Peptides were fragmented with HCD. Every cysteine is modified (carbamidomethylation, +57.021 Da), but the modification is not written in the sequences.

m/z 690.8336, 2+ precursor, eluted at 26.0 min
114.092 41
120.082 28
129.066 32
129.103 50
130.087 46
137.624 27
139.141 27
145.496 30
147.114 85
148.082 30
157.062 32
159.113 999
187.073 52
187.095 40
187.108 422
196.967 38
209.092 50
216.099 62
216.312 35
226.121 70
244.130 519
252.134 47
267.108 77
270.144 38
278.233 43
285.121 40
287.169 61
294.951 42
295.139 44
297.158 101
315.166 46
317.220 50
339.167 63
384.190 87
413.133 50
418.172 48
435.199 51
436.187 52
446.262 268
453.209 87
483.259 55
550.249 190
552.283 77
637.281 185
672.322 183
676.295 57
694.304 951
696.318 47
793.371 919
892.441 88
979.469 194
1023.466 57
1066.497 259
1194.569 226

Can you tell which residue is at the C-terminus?
Lysine, K.

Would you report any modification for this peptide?
None to report.

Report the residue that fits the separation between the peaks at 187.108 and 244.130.
A gap of 57.022 fits glycine (G), residue mass 57.021.

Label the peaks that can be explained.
{"y1": 147.114, "y6": 550.249, "y7": 637.281, "y8": 694.304, "y9": 793.371, "y10": 892.441, "y11": 979.469, "y12": 1066.497, "y14": 1194.569, "b2": 187.108, "b3": 244.130, "b4": 315.166, "y1-H2O": 129.103, "y1-NH3": 130.087, "y8-H2O": 676.295, "b3-H2O": 226.121, "b4-H2O": 297.158, "b5-H2O": 384.190, "a2": 159.113, "int. GA": 129.066, "int. GAS": 216.099}

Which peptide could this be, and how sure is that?
  SVGASSVVGSGGSSDK - confident, 99%

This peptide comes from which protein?
NAD-dependent protein deacetylase sirtuin-3, mitochondrial (SIRT3, Q9NTG7), residues 105 to 120.

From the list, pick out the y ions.
y1, y6, y7, y8, y9, y10, y11, y12 and y14.

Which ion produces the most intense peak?
Ion a2 is the peak at m/z 159.113: the first 2 residues (SV), charge 1+, minus CO.